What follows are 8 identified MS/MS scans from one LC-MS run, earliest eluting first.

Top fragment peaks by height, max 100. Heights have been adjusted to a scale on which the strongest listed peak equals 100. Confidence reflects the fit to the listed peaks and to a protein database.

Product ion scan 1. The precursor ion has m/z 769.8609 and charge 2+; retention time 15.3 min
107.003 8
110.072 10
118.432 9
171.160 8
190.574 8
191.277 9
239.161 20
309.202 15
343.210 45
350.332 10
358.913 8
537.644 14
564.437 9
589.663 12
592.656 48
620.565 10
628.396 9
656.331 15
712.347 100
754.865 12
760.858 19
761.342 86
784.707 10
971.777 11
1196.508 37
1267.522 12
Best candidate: DLSHNC(cam)RPSEAPR (confidence 90%)
Explained intensity: 56%
Fragment ions:
110.072	H immonium
343.210	y3
656.331	y6
712.347	y12 2+
760.858	precursor-H2O 2+
761.342	precursor-NH3 2+
1196.508	b10

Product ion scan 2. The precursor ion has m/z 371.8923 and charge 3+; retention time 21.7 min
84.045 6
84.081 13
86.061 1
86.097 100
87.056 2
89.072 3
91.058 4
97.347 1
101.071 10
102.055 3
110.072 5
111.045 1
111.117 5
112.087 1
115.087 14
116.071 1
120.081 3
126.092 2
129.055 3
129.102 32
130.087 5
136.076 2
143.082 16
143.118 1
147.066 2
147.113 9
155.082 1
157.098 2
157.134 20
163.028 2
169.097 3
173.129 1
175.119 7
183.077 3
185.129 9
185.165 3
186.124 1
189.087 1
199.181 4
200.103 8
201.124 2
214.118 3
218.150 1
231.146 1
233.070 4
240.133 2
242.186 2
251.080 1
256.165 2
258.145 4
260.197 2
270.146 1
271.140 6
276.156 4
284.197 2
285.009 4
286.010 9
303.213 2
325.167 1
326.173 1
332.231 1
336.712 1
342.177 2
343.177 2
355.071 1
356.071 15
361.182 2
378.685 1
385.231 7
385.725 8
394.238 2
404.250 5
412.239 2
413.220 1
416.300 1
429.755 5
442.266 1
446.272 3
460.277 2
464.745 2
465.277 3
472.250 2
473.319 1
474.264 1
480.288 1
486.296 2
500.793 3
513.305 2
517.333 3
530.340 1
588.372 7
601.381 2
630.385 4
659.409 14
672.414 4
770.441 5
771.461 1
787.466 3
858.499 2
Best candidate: LAAAQAALKEK (confidence 99%)
Explained intensity: 68%
Fragment ions:
84.045	E-H2O immonium
84.081	K-NH3 immonium
86.097	L/I immonium
101.071	Q immonium
102.055	E immonium
115.087	internal AA-CO
129.102	y1-H2O
130.087	y1-NH3
143.082	internal AA
147.113	y1
157.134	a2
185.129	b2
200.103	internal AQ
214.118	internal AAA
242.186	internal LK
256.165	b3
258.145	y2-H2O
271.140	internal AAQ
276.156	y2
342.177	internal AAAQ
385.231	y7-H2O 2+
385.725	y7-NH3 2+
394.238	y7 2+
404.250	y3
429.755	y8 2+
442.266	internal ALKE
465.277	y9 2+
500.793	y10 2+
517.333	y4
588.372	y5
659.409	y6
770.441	y7-NH3
787.466	y7
858.499	y8

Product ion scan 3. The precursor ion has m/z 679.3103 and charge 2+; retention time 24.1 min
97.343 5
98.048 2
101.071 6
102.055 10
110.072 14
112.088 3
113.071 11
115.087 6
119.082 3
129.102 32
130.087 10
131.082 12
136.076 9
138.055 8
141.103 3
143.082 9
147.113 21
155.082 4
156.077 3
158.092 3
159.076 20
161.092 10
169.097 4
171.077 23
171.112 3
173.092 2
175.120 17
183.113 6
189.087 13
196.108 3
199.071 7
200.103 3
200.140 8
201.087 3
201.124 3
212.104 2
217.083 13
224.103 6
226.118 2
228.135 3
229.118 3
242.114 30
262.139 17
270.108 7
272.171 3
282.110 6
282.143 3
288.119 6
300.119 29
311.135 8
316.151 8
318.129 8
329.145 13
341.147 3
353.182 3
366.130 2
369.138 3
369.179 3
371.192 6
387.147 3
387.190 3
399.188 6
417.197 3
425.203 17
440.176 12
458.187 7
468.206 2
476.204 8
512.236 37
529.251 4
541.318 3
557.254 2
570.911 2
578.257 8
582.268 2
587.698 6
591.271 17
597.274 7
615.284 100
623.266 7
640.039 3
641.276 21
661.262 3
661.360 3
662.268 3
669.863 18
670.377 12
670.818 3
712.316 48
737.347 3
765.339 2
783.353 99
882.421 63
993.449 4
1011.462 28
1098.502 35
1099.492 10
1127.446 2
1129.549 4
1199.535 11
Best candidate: ASTSEVAAESYDK (confidence 99%)
Explained intensity: 67%
Fragment ions:
102.055	E immonium
115.087	internal AA-CO
129.102	y1-H2O
130.087	y1-NH3
131.082	a2
136.076	Y immonium
143.082	internal AA
147.113	y1
159.076	b2
161.092	internal ST-CO
171.077	internal ST-H2O
171.112	internal VA
173.092	internal AE-CO
189.087	internal ST
199.071	internal SE-H2O
201.087	internal AE
201.124	internal EV-CO
217.083	internal SE
229.118	internal EV
242.114	b3-H2O
262.139	y2
270.108	internal AES-H2O
288.119	internal AES
300.119	internal TSE-H2O
316.151	internal SEV
318.129	internal TSE
329.145	b4-H2O
366.130	internal SYD
371.192	internal EVAA
387.190	internal SEVA
417.197	internal TSEV
425.203	y3
458.187	b5-H2O
476.204	b5
512.236	y4
557.254	b6-H2O
591.271	y11-H2O 2+
623.266	y5-H2O
641.276	y5
712.316	y6
765.339	y7-H2O
783.353	y7
882.421	y8
993.449	y9-H2O
1011.462	y9
1098.502	y10
1199.535	y11

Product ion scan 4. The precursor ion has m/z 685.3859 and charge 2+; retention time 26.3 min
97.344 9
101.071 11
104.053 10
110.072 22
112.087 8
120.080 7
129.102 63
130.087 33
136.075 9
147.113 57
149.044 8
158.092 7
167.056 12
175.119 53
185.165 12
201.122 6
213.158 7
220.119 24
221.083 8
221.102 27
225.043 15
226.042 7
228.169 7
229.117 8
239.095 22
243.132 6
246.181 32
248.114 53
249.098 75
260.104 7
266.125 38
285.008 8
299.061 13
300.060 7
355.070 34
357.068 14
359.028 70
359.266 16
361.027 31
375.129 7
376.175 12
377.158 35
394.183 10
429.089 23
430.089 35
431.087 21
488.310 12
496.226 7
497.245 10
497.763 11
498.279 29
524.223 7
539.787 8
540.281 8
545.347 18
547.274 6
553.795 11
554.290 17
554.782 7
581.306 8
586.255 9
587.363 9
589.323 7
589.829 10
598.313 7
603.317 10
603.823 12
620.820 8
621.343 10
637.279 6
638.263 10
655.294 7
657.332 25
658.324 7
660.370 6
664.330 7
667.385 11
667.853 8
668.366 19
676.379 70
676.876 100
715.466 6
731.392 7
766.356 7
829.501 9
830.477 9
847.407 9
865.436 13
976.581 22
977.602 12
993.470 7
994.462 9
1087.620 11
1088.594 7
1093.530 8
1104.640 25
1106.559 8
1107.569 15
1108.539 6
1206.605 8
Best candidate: QHQFNKVELVK (confidence 99%)
Explained intensity: 50%
Fragment ions:
101.071	a1
110.072	H immonium
120.080	F immonium
129.102	y1-H2O
130.087	y1-NH3
147.113	y1
185.165	internal LV-CO
201.122	internal VE-CO
213.158	internal LV
228.169	y2-H2O
229.117	internal VE
243.132	internal EL
246.181	y2
248.114	b2-H2O
249.098	b2-NH3
266.125	b2
359.266	y3
376.175	b3-H2O
377.158	b3-NH3
394.183	b3
488.310	y4
497.245	b8-H2O 2+
524.223	b4-NH3
553.795	b9-H2O 2+
603.823	b10-NH3 2+
637.279	b5-H2O
638.263	b5-NH3
655.294	b5
676.379	precursor-H2O 2+
676.876	precursor-NH3 2+
715.466	y6
766.356	b6-NH3
865.436	b7-NH3
976.581	y8
1087.620	y9-NH3
1104.640	y9
1107.569	b9-NH3

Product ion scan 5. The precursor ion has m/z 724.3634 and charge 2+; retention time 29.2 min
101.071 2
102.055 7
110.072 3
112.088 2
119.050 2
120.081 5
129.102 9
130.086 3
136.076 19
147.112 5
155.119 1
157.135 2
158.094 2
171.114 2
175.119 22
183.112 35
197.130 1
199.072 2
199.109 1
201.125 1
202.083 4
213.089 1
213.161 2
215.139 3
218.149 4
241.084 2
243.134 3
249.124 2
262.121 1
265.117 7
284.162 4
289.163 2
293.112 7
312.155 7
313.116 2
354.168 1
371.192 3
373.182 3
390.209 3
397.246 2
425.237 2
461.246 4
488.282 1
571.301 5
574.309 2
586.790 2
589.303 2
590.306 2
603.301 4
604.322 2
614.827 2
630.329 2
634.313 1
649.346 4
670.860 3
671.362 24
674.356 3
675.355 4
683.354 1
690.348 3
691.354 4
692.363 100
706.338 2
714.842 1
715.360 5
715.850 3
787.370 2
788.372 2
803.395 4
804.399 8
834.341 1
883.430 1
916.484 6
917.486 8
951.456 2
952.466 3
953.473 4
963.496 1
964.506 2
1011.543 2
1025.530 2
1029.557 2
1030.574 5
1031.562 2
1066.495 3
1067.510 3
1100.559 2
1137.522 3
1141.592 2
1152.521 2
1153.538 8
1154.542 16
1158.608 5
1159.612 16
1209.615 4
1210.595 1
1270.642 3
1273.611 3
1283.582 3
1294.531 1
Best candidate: IEQIIREEM(ox)DR (confidence 90%)
Explained intensity: 36%
Fragment ions:
101.071	Q immonium
102.055	E immonium
112.088	R-NH3 immonium
158.094	y1-NH3
175.119	y1
215.139	a2
243.134	b2
354.168	b3-NH3
371.192	b3
373.182	y3-CH4SO
571.301	y9-CH4SO 2+
603.301	y9 2+
692.363	precursor-CH4SO 2+
715.360	precursor-H2O 2+
715.850	precursor-NH3 2+
787.370	y6-CH4SO
834.341	y6-NH3
1011.543	b8
1141.592	y9-CH4SO
1209.615	b10-CH4SO
1270.642	y10-CH4SO
1273.611	b10

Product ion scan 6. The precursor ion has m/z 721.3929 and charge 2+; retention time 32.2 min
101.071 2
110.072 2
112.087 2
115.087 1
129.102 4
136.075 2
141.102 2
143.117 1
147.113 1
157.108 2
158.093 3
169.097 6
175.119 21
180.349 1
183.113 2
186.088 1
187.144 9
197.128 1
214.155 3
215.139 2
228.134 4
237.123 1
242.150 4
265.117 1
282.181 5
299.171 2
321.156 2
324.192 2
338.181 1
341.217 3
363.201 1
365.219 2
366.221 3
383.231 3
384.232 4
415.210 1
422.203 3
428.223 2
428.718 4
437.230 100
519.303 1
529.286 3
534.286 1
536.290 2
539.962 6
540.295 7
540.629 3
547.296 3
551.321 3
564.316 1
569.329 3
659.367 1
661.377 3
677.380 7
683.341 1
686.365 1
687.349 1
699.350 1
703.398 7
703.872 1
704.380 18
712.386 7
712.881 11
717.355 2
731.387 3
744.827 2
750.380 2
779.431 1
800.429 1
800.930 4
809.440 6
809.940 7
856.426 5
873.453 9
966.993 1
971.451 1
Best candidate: QLVLDPGARETSR (confidence 90%)
Explained intensity: 55%
Fragment ions:
101.071	a1
112.087	R-NH3 immonium
157.108	y1-H2O
158.093	y1-NH3
175.119	y1
214.155	a2
242.150	b2
324.192	b3-NH3
341.217	b3
363.201	y3
428.223	y8-H2O 2+
428.718	y8-NH3 2+
437.230	y8 2+
540.295	b10 2+
551.321	b5-H2O
569.329	b5
712.386	precursor-H2O 2+
712.881	precursor-NH3 2+
856.426	y8-NH3
873.453	y8
971.451	y9-NH3

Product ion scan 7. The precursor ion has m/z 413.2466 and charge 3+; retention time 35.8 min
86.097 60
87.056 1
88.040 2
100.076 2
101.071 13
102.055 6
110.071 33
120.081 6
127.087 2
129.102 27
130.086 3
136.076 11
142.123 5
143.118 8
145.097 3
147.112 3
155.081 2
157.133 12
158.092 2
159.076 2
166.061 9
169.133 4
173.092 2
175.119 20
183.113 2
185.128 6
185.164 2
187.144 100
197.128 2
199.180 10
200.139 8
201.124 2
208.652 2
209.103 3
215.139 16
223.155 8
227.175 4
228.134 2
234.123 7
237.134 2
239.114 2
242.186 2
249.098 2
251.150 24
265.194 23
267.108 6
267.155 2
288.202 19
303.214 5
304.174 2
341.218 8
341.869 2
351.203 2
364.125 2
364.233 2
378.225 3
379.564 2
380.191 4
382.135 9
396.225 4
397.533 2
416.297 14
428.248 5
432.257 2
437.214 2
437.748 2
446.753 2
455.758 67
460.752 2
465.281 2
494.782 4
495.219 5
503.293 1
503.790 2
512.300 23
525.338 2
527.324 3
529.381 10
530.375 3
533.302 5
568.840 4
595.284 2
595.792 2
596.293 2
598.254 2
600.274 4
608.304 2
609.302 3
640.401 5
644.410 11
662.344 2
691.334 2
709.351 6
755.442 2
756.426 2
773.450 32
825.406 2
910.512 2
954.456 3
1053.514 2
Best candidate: TLLHEDLKIR (confidence 99%)
Explained intensity: 71%; Taxon: Moorella thermoacetica
Fragment ions:
86.097	L/I immonium
88.040	D immonium
102.055	E immonium
110.071	H immonium
158.092	y1-NH3
175.119	y1
187.144	a2
197.128	b2-H2O
199.180	internal LL-CO
200.139	y3-NH3 2+
208.652	y3 2+
215.139	b2
223.155	internal LH-CO
227.175	internal LL
239.114	internal HE-CO
242.186	internal LK
249.098	internal HE-H2O
251.150	internal LH
265.194	y4 2+
267.108	internal HE
288.202	y2
304.174	y7 3+
341.869	y8 3+
364.125	internal HED-H2O
364.233	internal LLH
378.225	y6-H2O 2+
379.564	y9 3+
380.191	internal LHE
382.135	internal HED
416.297	y3
446.753	y7-H2O 2+
455.758	y7 2+
465.281	b4
495.219	internal LHED
503.293	y8-H2O 2+
503.790	y8-NH3 2+
512.300	y8 2+
529.381	y4
568.840	y9 2+
644.410	y5
691.334	b6-H2O
709.351	b6
755.442	y6-H2O
756.426	y6-NH3
773.450	y6
910.512	y7

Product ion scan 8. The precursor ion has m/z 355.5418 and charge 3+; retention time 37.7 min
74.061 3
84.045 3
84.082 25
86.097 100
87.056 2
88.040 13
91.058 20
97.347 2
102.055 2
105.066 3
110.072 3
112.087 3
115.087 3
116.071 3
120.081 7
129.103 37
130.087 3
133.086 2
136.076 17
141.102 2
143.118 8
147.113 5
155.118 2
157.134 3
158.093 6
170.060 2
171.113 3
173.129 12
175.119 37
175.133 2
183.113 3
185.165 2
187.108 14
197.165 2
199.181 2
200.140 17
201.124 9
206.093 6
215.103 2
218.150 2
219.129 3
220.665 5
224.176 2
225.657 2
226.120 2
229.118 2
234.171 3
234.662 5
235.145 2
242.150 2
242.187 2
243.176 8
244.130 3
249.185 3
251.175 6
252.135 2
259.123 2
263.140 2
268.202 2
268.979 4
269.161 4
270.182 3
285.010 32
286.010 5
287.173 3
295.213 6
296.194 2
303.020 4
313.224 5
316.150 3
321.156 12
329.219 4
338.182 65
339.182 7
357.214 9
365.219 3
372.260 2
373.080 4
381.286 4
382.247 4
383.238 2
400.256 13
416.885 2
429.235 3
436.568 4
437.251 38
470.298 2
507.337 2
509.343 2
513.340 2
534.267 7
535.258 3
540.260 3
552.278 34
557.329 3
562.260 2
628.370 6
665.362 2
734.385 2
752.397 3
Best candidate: AKISLDVYR (confidence 99%)
Explained intensity: 63%
Fragment ions:
84.082	K-NH3 immonium
86.097	L/I immonium
88.040	D immonium
112.087	R-NH3 immonium
136.076	Y immonium
158.093	y1-NH3
173.129	internal IS-CO
175.119	y1
183.113	b2-NH3
187.108	internal DV-CO
200.140	b2
201.124	internal IS
215.103	internal DV
219.129	y3 2+
229.118	internal LD
235.145	internal VY-CO
242.187	internal KI
263.140	internal VY
295.213	b3-H2O
296.194	b3-NH3
313.224	b3
316.150	internal SLD
321.156	y2-NH3
329.219	internal KIS
338.182	y2
372.260	a4
382.247	b4-H2O
400.256	b4
429.235	internal ISLD
437.251	y3
513.340	b5
534.267	y4-H2O
552.278	y4
628.370	b6
665.362	y5
734.385	y6-H2O
752.397	y6

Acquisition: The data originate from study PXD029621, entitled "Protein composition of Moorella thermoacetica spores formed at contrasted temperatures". Species: Moorella thermoacetica ATCC 39073. Conditions of this sample: strain: ATCC 39073; material: spores; treatment: sporulation at 55 °C; medium: meat liver agar; extract: total spore protein extract. Cleavage enzyme: trypsin. The measurements used Exactive Plus as the mass spectrometer and HCD for fragmentation.